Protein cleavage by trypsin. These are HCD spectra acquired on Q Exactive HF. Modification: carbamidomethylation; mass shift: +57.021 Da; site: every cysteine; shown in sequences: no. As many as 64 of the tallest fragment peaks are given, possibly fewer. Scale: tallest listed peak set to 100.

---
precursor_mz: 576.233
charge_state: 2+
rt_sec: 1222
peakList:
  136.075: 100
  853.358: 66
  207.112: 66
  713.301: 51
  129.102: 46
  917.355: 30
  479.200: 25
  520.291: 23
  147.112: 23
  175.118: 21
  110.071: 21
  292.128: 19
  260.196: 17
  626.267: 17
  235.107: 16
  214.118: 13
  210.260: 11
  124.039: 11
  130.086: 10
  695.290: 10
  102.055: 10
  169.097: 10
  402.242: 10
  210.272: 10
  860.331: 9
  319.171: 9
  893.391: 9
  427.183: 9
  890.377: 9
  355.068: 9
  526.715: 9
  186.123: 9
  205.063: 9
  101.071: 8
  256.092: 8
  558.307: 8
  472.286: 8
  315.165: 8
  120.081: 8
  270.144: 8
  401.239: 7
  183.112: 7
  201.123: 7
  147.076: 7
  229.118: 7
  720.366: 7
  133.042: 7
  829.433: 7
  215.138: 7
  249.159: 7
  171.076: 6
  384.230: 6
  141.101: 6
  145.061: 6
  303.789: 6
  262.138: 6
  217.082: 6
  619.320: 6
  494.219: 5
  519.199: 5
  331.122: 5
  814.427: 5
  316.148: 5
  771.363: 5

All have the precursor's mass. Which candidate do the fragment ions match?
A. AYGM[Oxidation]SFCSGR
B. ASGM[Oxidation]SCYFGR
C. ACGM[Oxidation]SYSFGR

Select A (AYGM[Oxidation]SFCSGR).

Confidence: very strong, 99%
Peak identities: {"immonium F": 120.081, "immonium C(cam)": 133.042, "immonium Y": 136.075, "int. SG": 145.061, "y1": 175.118, "int. GM[Oxidation]": 205.063, "a2": 207.112, "b2": 235.107, "b3": 292.128, "y3": 319.171, "y4": 479.200, "y5": 626.267, "y6-H2O": 695.290, "y6": 713.301, "y8-CH4SO": 853.358, "y7": 860.331, "y8": 917.355}